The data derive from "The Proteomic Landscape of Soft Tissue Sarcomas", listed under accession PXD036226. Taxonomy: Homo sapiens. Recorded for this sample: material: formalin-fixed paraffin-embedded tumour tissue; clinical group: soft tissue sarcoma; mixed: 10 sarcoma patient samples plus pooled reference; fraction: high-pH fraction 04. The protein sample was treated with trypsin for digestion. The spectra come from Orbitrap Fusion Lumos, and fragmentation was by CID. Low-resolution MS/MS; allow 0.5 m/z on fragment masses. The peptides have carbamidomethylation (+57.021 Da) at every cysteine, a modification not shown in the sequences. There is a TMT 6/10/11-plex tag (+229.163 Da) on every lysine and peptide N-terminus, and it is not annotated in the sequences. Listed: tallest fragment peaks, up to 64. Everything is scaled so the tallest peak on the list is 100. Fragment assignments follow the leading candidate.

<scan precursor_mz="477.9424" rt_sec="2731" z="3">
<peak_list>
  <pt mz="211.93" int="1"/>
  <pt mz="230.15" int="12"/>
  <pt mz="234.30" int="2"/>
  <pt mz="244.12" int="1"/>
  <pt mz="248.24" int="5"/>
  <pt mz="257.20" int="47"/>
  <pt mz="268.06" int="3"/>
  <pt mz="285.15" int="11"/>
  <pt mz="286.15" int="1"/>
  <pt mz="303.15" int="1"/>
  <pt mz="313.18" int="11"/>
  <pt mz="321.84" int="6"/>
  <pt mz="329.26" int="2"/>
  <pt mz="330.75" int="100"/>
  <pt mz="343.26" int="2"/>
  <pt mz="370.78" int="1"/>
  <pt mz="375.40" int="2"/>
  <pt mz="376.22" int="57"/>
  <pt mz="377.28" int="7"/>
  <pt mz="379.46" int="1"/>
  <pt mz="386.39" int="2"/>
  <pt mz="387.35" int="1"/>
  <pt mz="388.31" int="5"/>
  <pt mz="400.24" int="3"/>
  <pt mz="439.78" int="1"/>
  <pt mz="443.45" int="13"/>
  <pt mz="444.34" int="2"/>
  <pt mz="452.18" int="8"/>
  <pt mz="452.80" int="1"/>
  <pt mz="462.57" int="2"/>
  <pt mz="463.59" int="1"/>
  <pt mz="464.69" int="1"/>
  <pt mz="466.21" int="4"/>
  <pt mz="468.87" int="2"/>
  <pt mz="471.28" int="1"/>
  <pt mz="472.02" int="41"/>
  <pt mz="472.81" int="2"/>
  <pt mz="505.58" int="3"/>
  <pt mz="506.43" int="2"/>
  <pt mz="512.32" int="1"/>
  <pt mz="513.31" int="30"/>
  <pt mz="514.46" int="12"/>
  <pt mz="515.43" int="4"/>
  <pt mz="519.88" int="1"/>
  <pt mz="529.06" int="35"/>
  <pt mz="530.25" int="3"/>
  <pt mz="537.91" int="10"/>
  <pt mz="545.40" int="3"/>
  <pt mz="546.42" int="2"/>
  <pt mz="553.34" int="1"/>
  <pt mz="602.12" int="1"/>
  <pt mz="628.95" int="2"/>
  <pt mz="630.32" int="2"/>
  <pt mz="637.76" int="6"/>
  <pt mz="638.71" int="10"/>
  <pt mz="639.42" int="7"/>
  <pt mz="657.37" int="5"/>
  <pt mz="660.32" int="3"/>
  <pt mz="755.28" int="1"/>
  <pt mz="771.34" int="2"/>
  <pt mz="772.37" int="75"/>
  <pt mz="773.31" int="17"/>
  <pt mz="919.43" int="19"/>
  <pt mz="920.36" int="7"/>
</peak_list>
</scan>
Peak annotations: 321.84 = y6-H2O++, 330.75 = y6++, 443.45 = b6++, 529.06 = b8++, 545.40 = y10++, 660.32 = y6, 772.37 = b5, 773.31 = b5 iso1
ID: IEVSNLDGSLR
Confidence: likely
Observed mass: 1430.805 Da